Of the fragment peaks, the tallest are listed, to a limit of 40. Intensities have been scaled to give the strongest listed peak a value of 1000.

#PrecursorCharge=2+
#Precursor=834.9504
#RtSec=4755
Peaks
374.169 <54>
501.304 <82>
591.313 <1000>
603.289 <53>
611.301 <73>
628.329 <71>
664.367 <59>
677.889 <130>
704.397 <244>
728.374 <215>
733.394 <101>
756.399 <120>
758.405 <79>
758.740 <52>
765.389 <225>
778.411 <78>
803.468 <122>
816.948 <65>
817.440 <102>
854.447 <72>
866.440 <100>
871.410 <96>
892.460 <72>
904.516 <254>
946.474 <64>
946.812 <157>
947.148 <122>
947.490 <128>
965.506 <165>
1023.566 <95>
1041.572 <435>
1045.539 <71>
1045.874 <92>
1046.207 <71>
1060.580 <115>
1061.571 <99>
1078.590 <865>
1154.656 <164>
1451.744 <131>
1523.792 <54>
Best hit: ANESLLHTVIPFQ(+0.98)AK
ID confidence: probable, 95%
PTMs: deamidation on Q13; Elemental formula: C76H121N19O23; Calculated monoisotopic mass: 1667.8883 Da; Precursor mass error: -1.2 ppm; Bond coverage: 8 of 14; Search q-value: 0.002; Neutral mass: 1667.886 Da; Stretches of unproven order: A1-E3, S4-L5, P11-Q13, A14-K15
Ion assignments: 374.169 -> internal PFQ(+0.98), 591.313 -> y5, 611.301 -> b6-NH3, 628.329 -> b6, 677.889 -> y12++, 704.397 -> y6, 765.389 -> b7, 803.468 -> y7, 866.440 -> b8, 904.516 -> y8, 947.490 -> b9-H2O, 965.506 -> b9, 1023.566 -> y9-H2O, 1041.572 -> y9, 1060.580 -> b10-H2O, 1061.571 -> b10-NH3, 1078.590 -> b10, 1154.656 -> y10, 1451.744 -> b13

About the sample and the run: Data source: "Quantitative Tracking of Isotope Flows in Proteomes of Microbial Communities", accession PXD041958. Experimental condition: organism: acid mine drainage microbial community; material: biofilm; time: time point 0; setting: laboratory bioreactor, 40 °C, aerobic. The protease used was trypsin. Acquired on LTQ Orbitrap Velos with CID.